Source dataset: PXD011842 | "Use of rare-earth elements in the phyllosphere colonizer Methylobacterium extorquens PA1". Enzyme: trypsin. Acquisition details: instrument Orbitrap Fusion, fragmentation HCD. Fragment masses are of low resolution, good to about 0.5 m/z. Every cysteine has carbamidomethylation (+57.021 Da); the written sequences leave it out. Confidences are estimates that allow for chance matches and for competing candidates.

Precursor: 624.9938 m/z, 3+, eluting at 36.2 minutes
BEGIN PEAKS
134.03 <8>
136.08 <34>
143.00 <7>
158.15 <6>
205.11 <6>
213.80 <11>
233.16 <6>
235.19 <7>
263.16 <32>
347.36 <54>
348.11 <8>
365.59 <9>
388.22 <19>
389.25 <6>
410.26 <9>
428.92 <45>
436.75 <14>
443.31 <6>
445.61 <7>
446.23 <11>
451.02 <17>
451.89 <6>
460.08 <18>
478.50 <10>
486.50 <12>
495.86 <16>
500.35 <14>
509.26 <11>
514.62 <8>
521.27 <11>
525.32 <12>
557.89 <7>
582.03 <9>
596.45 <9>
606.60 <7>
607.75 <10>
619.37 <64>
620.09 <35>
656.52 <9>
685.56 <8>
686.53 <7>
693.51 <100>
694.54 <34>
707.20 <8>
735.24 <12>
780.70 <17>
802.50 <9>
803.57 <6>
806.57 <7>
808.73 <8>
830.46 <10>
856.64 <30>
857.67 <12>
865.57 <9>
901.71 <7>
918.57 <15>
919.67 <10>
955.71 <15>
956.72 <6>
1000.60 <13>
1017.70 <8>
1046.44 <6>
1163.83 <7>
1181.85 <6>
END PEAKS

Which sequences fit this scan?
QGFKTGEAVVYPAHGVGR
Confidence: 0.99

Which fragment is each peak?
388.22: y4, 525.32: y5, 263.16: y5++, 596.45: y6, 693.51: y7, 347.36: y7++, 856.64: y8, 428.92: y8++, 955.71: y9, 478.50: y9++, 656.52: y13++, 707.20: y14++, 514.62: y15+++, 410.26: b8++, 918.57: b9, 460.08: b9++, 1017.70: b10, 443.31: b4-H2O, 802.50: b8-NH3, 451.02: b9-H2O++, 500.35: b10-H2O++, 582.03: b11-H2O++, 509.26: b10++ or b15-H2O+++, 136.08: Y immonium, 389.25: y4 iso1, 694.54: y7 iso1, 857.67: y8 iso1, 919.67: b9 iso1, 956.72: y9 iso1

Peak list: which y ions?
y4, y5, y6, y7, y8, y9, y13, y14 and y15.

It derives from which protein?
CarD family transcriptional regulator (BK022_12415, A0A1S1P0B5), residues 13 to 30.

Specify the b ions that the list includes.
b8, b9 and b10.